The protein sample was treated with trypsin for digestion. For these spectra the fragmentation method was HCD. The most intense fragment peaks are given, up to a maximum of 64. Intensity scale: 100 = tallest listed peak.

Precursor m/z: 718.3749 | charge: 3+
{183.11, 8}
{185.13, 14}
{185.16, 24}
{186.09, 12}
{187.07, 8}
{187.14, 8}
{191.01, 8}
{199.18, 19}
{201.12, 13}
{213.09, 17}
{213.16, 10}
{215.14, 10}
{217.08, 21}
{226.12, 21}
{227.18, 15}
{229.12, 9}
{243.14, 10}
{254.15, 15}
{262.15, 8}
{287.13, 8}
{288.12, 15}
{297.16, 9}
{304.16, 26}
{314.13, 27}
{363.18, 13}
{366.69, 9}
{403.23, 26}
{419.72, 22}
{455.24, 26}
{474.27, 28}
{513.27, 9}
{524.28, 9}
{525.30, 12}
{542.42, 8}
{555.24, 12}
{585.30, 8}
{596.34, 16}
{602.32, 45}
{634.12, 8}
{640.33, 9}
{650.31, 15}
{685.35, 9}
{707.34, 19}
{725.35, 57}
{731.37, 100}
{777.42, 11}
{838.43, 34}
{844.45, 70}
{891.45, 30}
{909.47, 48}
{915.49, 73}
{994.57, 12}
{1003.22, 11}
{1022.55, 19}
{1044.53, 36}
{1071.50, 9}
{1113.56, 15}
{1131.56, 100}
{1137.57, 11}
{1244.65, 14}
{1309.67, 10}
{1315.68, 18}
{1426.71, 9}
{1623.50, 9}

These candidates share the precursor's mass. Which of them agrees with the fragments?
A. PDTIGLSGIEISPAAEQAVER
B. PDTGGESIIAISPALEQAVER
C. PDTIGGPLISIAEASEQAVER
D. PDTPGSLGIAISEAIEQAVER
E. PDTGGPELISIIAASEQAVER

D; PDTPGSLGIAISEAIEQAVER. Matches (b and y ions) = 7 for A, 10 for B, 7 for C, 19 for D and 7 for E.

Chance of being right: 99%
Fragment annotation: {"183.11": "int SL-H2O", "185.13": "int IA", "201.12": "int SL", "213.09": "b2", "215.14": "int IE-CO", "217.08": "int DT", "229.12": "int VE", "243.14": "int IE", "287.13": "y2-NH3", "288.12": "int SEA", "304.16": "y2", "314.13": "b3", "403.23": "y3", "474.27": "y4", "525.30": "int PGSLGI", "555.24": "b6", "585.30": "y5-NH3", "602.32": "y5", "650.31": "b7-H2O", "707.34": "b8-H2O", "725.35": "b8", "731.37": "y6", "838.43": "b9", "844.45": "y7", "891.45": "b10-H2O", "909.47": "b10", "915.49": "y8", "1022.55": "b11", "1044.53": "y9", "1113.56": "y10-H2O", "1131.56": "y10", "1244.65": "y11", "1309.67": "b14", "1315.68": "y12"}